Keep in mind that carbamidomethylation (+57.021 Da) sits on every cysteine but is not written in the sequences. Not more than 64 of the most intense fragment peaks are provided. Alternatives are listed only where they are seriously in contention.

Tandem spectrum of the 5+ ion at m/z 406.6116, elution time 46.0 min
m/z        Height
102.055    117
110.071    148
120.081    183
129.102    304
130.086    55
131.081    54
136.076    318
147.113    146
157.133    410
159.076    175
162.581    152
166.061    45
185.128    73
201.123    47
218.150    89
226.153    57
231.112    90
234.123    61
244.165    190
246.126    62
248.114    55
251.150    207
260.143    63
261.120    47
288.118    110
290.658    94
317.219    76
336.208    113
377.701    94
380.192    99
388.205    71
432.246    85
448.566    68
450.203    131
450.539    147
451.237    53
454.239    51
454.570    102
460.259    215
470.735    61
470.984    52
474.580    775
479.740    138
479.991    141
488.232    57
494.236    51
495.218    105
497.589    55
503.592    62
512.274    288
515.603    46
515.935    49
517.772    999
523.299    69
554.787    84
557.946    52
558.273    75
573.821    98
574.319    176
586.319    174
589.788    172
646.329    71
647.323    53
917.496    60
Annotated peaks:
y1: 147.113
y2: 244.165
y12³⁺: 474.580
y13³⁺: 512.274
b2: 251.150
b3: 380.192
b4: 495.218
b4²⁺: 248.114
b12³⁺: 454.570
b13³⁺: 503.592
b14³⁺: 557.946
y1-H2O: 129.102
y1-NH3: 130.086
y2-H2O: 226.153
E immonium: 102.055
H immonium: 110.071
F immonium: 120.081
Y immonium: 136.076
Sequences that fit:
* LHEN(+0.98)IARPSRADFYNPK [60%]
* LHENIARPSRADFYN(+0.98)PK [25%]
* LHENIARPSRADFYNPK via the M+1 peak [5%]

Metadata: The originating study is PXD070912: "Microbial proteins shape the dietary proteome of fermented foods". Digestion was done with trypsin. The mass spectrometer used was Orbitrap Exploris 480, with HCD as the fragmentation method.